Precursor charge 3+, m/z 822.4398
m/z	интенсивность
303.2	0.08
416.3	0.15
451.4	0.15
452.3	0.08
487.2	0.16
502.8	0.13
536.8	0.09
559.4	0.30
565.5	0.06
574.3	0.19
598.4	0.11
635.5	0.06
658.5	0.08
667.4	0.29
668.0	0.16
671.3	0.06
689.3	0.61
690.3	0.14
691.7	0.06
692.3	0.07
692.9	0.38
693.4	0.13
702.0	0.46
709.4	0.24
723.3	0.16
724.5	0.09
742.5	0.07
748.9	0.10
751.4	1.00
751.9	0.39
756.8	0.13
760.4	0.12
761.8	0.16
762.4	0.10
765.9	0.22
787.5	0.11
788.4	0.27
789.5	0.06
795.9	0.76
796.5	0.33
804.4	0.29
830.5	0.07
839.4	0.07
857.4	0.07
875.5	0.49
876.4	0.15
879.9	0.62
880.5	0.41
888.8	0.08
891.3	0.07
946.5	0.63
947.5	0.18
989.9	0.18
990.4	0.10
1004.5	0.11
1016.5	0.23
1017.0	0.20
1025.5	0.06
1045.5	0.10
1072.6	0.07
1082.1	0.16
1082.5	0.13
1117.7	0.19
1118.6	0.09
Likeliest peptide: (+304.21)-ASEVAELIDTSVASVN(+0.98)SALQR, probability 98%
PTMs: a TMTpro tag on the N-terminus and deamidation on N16
Calculated monoisotopic mass: 2464.2982 Da
Error: -0.2 ppm
Intensity explained: 62%
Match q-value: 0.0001
Protein's organism: Streptomyces formicae
Neutral mass: 2464.298 Da
Fragment matches: {"303.2": "y(2)", "416.3": "y(3)", "487.2": "y(4)", "559.4": "b(8)^2", "574.3": "y(5)", "658.5": "b(10)-H2O^2", "667.4": "b(10)^2", "671.3": "y(6)-H2O", "689.3": "y(6)", "690.3": "y(6) M+1", "702.0": "b(11)-H2O^2", "751.4": "b(12)-H2O^2", "760.4": "b(12)^2", "762.4": "b(5)", "788.4": "y(7)", "789.5": "y(7) M+1", "795.9": "b(13)^2", "830.5": "b(14)-H2O^2", "839.4": "b(14)^2", "857.4": "y(8)-H2O", "875.5": "y(8)", "876.4": "y(8) M+1", "879.9": "b(15)-H2O^2", "891.3": "b(6)", "946.5": "y(9)", "947.5": "y(9) M+1", "989.9": "b(17)^2", "1004.5": "b(7)", "1025.5": "b(18)^2", "1045.5": "y(10) or y(20)^2", "1082.1": "b(19)^2", "1117.7": "b(8)", "1118.6": "b(8) M+1"}

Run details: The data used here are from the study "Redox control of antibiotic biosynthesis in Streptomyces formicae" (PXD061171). The biological source of the sample is Streptomyces formicae. Conditions of this sample: material: whole-cell biomass; medium: SFM agar; time: 5 days growth. Peptides were generated by digestion with trypsin. Data were collected with CID fragmentation on Orbitrap Eclipse. Fragment tolerance: 0.5 m/z.